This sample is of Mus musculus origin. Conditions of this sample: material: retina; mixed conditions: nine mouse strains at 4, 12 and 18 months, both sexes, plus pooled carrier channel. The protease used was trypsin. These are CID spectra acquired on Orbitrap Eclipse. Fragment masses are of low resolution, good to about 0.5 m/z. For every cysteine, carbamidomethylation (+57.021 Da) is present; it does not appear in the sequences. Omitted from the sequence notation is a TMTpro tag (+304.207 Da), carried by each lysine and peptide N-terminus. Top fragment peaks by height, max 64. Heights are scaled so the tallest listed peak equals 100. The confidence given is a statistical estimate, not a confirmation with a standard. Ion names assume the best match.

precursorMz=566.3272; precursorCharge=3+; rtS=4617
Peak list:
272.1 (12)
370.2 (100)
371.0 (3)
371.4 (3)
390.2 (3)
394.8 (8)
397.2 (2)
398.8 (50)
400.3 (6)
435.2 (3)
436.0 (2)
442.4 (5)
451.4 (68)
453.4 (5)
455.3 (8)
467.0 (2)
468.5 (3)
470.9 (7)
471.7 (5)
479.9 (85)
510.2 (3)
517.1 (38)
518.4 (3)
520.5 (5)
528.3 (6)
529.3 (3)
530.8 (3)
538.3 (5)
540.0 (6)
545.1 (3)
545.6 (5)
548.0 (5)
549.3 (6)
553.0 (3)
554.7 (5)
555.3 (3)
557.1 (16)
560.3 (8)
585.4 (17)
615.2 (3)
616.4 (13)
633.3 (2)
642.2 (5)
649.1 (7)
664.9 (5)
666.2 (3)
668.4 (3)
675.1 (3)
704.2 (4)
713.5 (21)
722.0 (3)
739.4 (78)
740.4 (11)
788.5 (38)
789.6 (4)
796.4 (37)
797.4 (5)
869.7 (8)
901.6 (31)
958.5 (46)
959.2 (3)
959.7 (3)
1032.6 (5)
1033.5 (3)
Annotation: y(2) = 272.1 | y(7)^2 = 370.2 | y(8)^2 = 398.8 | y(3) = 400.3 | b(6)^2 = 451.4 | y(9)^2 = 455.3 | b(7)^2 = 479.9 | b(9)^2 = 557.1 | precursor-H2O^3 = 560.3 | y(5) or b(10)^2 = 585.4 | b(3) = 616.4 | b(12)^2 = 713.5 | y(7) = 739.4 | y(7) M+1 = 740.4 | b(5) = 788.5 | b(5) M+1 = 789.6 | y(8) = 796.4 | y(8) M+1 = 797.4 | b(6) = 901.6 | b(7) = 958.5
Proposed peptide: LVVGDLGPGGQQPR
Probability: 99%
Not ruled out: n/a
PTMs: only the fixed ones
Molecular formula: C68[13C]7H126N20[15N]2O22
Theoretical neutral mass: 1695.9593 Da
Precursor error: +0.3 ppm
Explained intensity: 75%
From protein: BBSome complex member BBS1 (Bbs1, Q3V3N7)
Location: 54-67
Protein's organism: Mus musculus
Observed mass: 1695.960 Da
Stretches of unproven order: L1-V3, G4-D5, P8-G9, G10-Q11, P13-R14